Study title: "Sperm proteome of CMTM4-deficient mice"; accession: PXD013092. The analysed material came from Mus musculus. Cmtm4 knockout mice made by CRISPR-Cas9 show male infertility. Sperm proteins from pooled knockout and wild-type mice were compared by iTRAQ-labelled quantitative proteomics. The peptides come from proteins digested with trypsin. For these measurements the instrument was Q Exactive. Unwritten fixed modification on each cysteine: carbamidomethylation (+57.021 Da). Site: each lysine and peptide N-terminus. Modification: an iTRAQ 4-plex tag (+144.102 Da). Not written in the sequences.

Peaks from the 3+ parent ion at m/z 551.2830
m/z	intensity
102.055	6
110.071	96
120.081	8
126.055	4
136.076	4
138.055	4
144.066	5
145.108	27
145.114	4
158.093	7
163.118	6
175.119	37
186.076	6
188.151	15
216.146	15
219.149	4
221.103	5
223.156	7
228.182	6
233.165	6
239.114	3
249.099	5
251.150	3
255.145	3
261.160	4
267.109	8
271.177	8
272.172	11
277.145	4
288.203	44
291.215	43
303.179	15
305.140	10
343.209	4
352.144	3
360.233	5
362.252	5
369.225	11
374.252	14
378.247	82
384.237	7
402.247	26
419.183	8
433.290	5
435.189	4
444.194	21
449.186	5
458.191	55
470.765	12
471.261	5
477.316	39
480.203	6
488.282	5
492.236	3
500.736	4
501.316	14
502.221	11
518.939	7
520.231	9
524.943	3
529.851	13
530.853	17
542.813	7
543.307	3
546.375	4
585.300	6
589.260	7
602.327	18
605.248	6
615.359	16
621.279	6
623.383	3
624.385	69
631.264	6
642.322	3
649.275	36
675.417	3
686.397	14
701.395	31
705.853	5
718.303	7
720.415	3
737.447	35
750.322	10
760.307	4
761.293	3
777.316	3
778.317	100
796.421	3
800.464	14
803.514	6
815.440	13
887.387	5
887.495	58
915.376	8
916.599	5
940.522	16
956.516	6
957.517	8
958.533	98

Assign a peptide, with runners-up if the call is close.
CNTEEHIFVSK - 99%

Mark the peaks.
291.215,y1
378.247,y2
477.316,y3
624.385,y4
305.140,b1
419.183,b2
520.231,b3
649.275,b4
778.317,b5
915.376,b6
458.191,b6^2+
360.233,y2-H2O
502.221,b3-H2O
631.264,b4-H2O
760.307,b5-H2O
761.293,b5-NH3
449.186,b6-H2O^2+
277.145,a1
492.236,a3
621.279,a4
750.322,a5
223.156,HI-CO internal
233.165,IF-CO internal
239.114,EH-CO internal
249.099,EH-H2O internal
251.150,HI internal
261.160,IF internal
267.109,EH internal
102.055,imm. E
110.071,imm. H
120.081,imm. F
145.108,tag ion

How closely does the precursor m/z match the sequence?
Expected m/z 551.2833; deviation -0.5 ppm.